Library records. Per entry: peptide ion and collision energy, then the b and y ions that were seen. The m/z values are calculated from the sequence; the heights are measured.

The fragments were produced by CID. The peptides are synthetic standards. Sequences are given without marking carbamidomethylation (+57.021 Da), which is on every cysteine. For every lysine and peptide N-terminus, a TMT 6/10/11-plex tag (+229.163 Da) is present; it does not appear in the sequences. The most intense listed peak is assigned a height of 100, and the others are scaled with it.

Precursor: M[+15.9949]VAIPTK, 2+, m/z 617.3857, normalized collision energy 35
mz=376.2757 h=9 id=y1; mz=377.2056 h=12 id=b1; mz=476.2740 h=10 id=b2
mz=477.3234 h=4 id=y2; mz=547.3112 h=18 id=b3; mz=574.3762 h=100 id=y3
mz=660.3952 h=44 id=b4; mz=687.4603 h=16 id=y4; mz=758.4974 h=19 id=y5
mz=857.5658 h=17 id=y6; mz=858.4957 h=8 id=b6

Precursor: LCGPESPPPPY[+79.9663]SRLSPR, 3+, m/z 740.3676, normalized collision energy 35
mz=272.1717 h=4 id=y2; mz=314.6981 h=1 id=y5++; mz=343.2543 h=5 id=b1
mz=358.2141 h=1 id=y6++; mz=359.2037 h=4 id=y3; mz=472.2878 h=3 id=y4
mz=503.2849 h=10 id=b2; mz=528.2553 h=8 id=y8++; mz=560.3064 h=28 id=b3
mz=576.7817 h=36 id=y9++; mz=625.3081 h=65 id=y10++; mz=628.3889 h=1 id=y5
mz=657.3591 h=2 id=b4; mz=673.8345 h=88 id=y11++; mz=715.4210 h=7 id=y6
mz=717.3505 h=17 id=y12++; mz=786.4017 h=32 id=b5; mz=830.3981 h=2 id=y14++
mz=858.9089 h=3 id=y15++; mz=873.4338 h=100 id=b6; mz=874.4075 h=39 id=b13++
mz=930.9495 h=8 id=b14++; mz=938.9242 h=2 id=y16++; mz=958.4506 h=3 id=y7
mz=970.4865 h=6 id=b7; mz=974.4655 h=3 id=b15++; mz=1022.9919 h=5 id=b16++
mz=1055.5034 h=21 id=y8; mz=1067.5393 h=1 id=b8; mz=1152.5562 h=41 id=y9
mz=1249.6089 h=31 id=y10; mz=1346.6616 h=4 id=y11

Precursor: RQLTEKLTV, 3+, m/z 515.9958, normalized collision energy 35
mz=193.6393 h=8 id=b1++; mz=219.1339 h=19 id=y2; mz=257.6686 h=16 id=b2++
mz=314.2106 h=14 id=b3++; mz=364.7345 h=11 id=b4++; mz=386.2713 h=24 id=b1
mz=429.2558 h=100 id=b5++; mz=460.2867 h=3 id=y6++; mz=607.8847 h=49 id=b6++
mz=627.4139 h=22 id=b3; mz=664.4268 h=70 id=b7++; mz=689.4759 h=51 id=y4
mz=714.9506 h=8 id=b8++; mz=818.5185 h=19 id=y5; mz=857.5042 h=14 id=b5
mz=919.5662 h=11 id=y6; mz=1032.6503 h=5 id=y7; mz=1160.7089 h=3 id=y8

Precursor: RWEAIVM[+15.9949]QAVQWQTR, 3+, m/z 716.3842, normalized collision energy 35
mz=276.1666 h=8 id=y2; mz=286.6790 h=4 id=b2++; mz=351.2003 h=24 id=b3++
mz=359.6852 h=8 id=y5++; mz=386.2713 h=20 id=b1; mz=386.7188 h=12 id=b4++
mz=404.2252 h=20 id=y3; mz=443.2608 h=40 id=b5++; mz=492.7950 h=48 id=b6++
mz=508.7672 h=4 id=y8++; mz=566.3127 h=44 id=b7++; mz=572.3506 h=4 id=b2
mz=582.2849 h=8 id=y9++; mz=590.3045 h=68 id=y4; mz=630.3420 h=88 id=b8++
mz=631.8192 h=16 id=y10++; mz=665.8606 h=72 id=b9++; mz=688.3612 h=36 id=y11++
mz=701.3932 h=60 id=b3; mz=718.3631 h=12 id=y5; mz=723.8798 h=8 id=y12++
mz=772.4304 h=20 id=b4; mz=779.4241 h=52 id=b11++; mz=788.4011 h=4 id=y13++
mz=817.4315 h=100 id=y6; mz=872.4637 h=24 id=b12++; mz=881.4407 h=4 id=y14++
mz=885.5144 h=56 id=b5; mz=888.4686 h=72 id=y7; mz=936.4930 h=20 id=b13++
mz=984.5828 h=36 id=b6; mz=987.0168 h=24 id=b14++; mz=1016.5272 h=40 id=y8
mz=1131.6182 h=8 id=b7; mz=1163.5626 h=12 id=y9

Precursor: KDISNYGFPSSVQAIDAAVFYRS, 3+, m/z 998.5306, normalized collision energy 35
mz=351.7312 h=16 id=b2++; mz=408.2732 h=2 id=b3++; mz=425.2143 h=4 id=y3
mz=451.7892 h=3 id=b4++; mz=508.8107 h=14 id=b5++; mz=521.2719 h=1 id=y9++
mz=572.2827 h=20 id=y4; mz=587.4281 h=6 id=b1; mz=590.3423 h=18 id=b6++
mz=618.8531 h=71 id=b7++; mz=670.3539 h=3 id=y12++; mz=671.3511 h=15 id=y5
mz=692.3873 h=100 id=b8++; mz=702.4550 h=12 id=b2; mz=740.9136 h=8 id=b9++
mz=742.3882 h=19 id=y6; mz=757.3859 h=3 id=y14++; mz=784.4297 h=17 id=b10++
mz=805.9123 h=17 id=y15++; mz=813.4254 h=56 id=y7; mz=815.5391 h=14 id=b3
mz=827.9457 h=13 id=b11++; mz=877.4799 h=22 id=b12++; mz=879.4465 h=6 id=y16++
mz=902.5712 h=9 id=b4; mz=907.9572 h=3 id=y17++; mz=928.4523 h=46 id=y8
mz=941.5092 h=58 id=b13++; mz=977.0277 h=17 id=b14++; mz=1016.6141 h=9 id=b5
mz=1033.5698 h=20 id=b15++; mz=1041.5364 h=30 id=y9; mz=1046.5104 h=1 id=y19++
mz=1090.0264 h=5 id=y20++; mz=1091.0833 h=49 id=b16++; mz=1112.5735 h=43 id=y10
mz=1126.6018 h=20 id=b17++; mz=1162.1204 h=15 id=b18++; mz=1179.6774 h=11 id=b6
mz=1204.0819 h=1 id=y22++; mz=1211.6545 h=21 id=b19++; mz=1236.6989 h=16 id=b7
mz=1240.6321 h=38 id=y11; mz=1285.1887 h=5 id=b20++; mz=1339.7004 h=13 id=y12
mz=1366.7205 h=6 id=b21++; mz=1383.7672 h=57 id=b8; mz=1426.7325 h=9 id=y13
mz=1513.7645 h=7 id=y14; mz=1567.8521 h=2 id=b10; mz=1610.8173 h=44 id=y15
mz=1654.8840 h=2 id=b11; mz=1753.9525 h=3 id=b12; mz=1757.8857 h=2 id=y16
mz=1814.9072 h=4 id=y17

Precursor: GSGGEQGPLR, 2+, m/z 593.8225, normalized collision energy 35
mz=175.1190 h=7 id=y1; mz=287.1917 h=8 id=b1; mz=350.1928 h=2 id=y6++
mz=374.2237 h=10 id=b2; mz=378.7036 h=2 id=y7++; mz=385.2558 h=6 id=y3
mz=407.2143 h=3 id=y8++; mz=431.2452 h=11 id=b3; mz=442.2773 h=15 id=y4
mz=488.2666 h=23 id=b4; mz=570.3358 h=90 id=y5; mz=617.3092 h=100 id=b5
mz=699.3784 h=2 id=y6; mz=745.3678 h=46 id=b6; mz=756.3999 h=7 id=y7
mz=802.3893 h=55 id=b7; mz=813.4213 h=15 id=y8; mz=899.4420 h=3 id=b8
mz=900.4534 h=13 id=y9; mz=1012.5261 h=33 id=b9

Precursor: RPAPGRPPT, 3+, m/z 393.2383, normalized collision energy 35
mz=193.6393 h=5 id=b1++; mz=217.1183 h=3 id=y2; mz=264.1505 h=7 id=y5++
mz=277.6842 h=6 id=b3++; mz=312.6768 h=13 id=y6++; mz=314.1711 h=9 id=y3
mz=348.1954 h=100 id=y7++; mz=354.7213 h=2 id=b5++; mz=386.2713 h=2 id=b1
mz=432.7719 h=7 id=b6++; mz=527.2936 h=4 id=y5; mz=529.8246 h=1 id=b8++
mz=624.3464 h=17 id=y6; mz=792.4363 h=2 id=y8

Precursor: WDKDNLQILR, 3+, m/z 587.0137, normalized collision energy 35
mz=175.1190 h=6 id=y1; mz=288.2030 h=2 id=y2; mz=401.2871 h=3 id=y3
mz=416.2495 h=3 id=b1; mz=444.7708 h=7 id=b3++; mz=502.2843 h=100 id=b4++
mz=529.3456 h=3 id=y4; mz=531.2765 h=28 id=b2; mz=559.3057 h=20 id=b5++
mz=614.8824 h=54 id=y8++; mz=615.8478 h=18 id=b6++; mz=642.4297 h=3 id=y5
mz=672.3959 h=7 id=y9++; mz=679.8771 h=25 id=b7++; mz=736.4191 h=57 id=b8++
mz=756.4727 h=36 id=y6; mz=792.9611 h=47 id=b9++; mz=871.4996 h=3 id=y7

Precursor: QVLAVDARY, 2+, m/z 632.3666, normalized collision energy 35
mz=358.2288 h=8 id=b1; mz=409.2194 h=96 id=y3; mz=457.2972 h=8 id=b2
mz=524.2463 h=2 id=y4; mz=541.8296 h=13 id=b8++; mz=570.3813 h=9 id=b3
mz=623.3148 h=2 id=y5; mz=641.4184 h=9 id=b4; mz=694.3519 h=3 id=y6
mz=740.4868 h=9 id=b5; mz=807.4359 h=5 id=y7; mz=855.5137 h=100 id=b6
mz=906.5043 h=7 id=y8; mz=926.5508 h=2 id=b7

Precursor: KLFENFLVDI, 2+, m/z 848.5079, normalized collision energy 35
mz=545.8367 h=6 id=b5++; mz=587.4281 h=2 id=b1; mz=619.3709 h=26 id=b6++
mz=675.9129 h=81 id=b7++; mz=700.5121 h=2 id=b2; mz=725.4471 h=68 id=b8++
mz=782.9606 h=100 id=b9++; mz=976.6232 h=2 id=b4; mz=1090.6661 h=2 id=b5
mz=1237.7345 h=2 id=b6; mz=1350.8186 h=2 id=b7